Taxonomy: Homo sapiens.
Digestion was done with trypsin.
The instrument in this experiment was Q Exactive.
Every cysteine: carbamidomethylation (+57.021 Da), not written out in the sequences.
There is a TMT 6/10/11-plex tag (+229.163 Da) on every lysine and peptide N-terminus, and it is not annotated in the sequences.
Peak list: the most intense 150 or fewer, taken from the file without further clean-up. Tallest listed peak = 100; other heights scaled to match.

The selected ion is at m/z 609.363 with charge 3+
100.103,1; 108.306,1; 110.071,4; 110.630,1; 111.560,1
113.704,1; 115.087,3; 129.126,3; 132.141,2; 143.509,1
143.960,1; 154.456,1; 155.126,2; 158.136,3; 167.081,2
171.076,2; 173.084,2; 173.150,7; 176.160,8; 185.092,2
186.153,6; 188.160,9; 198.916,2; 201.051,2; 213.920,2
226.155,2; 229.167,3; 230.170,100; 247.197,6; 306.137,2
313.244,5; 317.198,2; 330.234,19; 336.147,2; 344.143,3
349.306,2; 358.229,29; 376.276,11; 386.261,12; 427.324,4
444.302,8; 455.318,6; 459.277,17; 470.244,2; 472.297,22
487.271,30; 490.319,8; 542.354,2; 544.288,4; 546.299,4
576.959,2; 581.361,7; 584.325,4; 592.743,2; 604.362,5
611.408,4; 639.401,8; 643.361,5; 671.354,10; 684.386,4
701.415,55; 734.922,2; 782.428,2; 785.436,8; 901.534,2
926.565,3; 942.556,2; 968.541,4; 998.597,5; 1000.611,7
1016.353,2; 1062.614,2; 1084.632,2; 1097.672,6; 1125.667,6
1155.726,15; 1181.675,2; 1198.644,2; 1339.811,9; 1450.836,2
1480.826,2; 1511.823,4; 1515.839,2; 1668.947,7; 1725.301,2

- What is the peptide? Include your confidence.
  QEPSPKPNNK
Estimated probability: 0.99
Not ruled out: none close

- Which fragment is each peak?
  - 230.170: whole tag
- 701.415: y4+
- 487.271: b2+
- 358.229: b1+
- 330.234: a1+
- 459.277: a2+
- 1155.726: y6+
- 376.276: y1+
- 671.354: b4+
- 1339.811: y8+
- 639.401: internal PSPK
- 490.319: y2+
- 1097.672: a6+
- 1125.667: b6+
- 604.362: y3+
- 643.361: a4+
- 684.386: y4-NH3+
- 584.325: b3+
- 129.126: tag reporter
- 1450.836: y9-H2O+
- 470.244: b2-NH3+
- 542.354: internal SPK

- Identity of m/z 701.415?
  m/z 701.415, ion y4+, the last 4 residues (PNNK), charge 1+.

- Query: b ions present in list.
  b1, b2, b3, b4 and b6.